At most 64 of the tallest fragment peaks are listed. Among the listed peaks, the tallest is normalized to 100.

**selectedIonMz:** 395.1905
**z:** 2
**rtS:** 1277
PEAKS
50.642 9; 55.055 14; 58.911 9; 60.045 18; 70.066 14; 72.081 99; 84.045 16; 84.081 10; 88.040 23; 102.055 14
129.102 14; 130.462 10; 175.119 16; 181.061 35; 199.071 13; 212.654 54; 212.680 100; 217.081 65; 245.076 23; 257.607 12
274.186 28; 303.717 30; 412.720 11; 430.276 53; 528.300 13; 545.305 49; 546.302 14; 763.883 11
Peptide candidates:
1) DEDGVVR - confident, 98%
PTMs: none | Matched intensity: 50% | Cleavages seen: 4 of 6 | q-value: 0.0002 | Measured neutral mass: 788.366 Da | Residues the ladder does not order: D1-E2, G4-V5
Fragment ions: imm. V = 72.081; imm. E-H2O = 84.045; a1 = 88.040; imm. E = 102.055; y1 = 175.119; a2 = 217.081; b2 = 245.076; y2 = 274.186; y4 = 430.276; y5 = 545.305

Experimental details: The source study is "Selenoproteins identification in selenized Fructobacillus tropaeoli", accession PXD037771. This sample is of Fructobacillus tropaeoli origin. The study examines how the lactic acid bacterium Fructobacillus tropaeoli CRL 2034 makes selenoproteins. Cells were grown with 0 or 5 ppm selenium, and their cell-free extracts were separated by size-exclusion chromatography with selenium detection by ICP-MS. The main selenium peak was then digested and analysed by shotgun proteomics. Experimental condition: strain: CRL 2034; material: cell-free extract; medium: MRSf; time: 24 h growth; extract: size-exclusion chromatography selenium peak fraction, trypsin digest. The digestion used trypsin. The mass spectrometer used was Q Exactive HF, with HCD as the fragmentation method.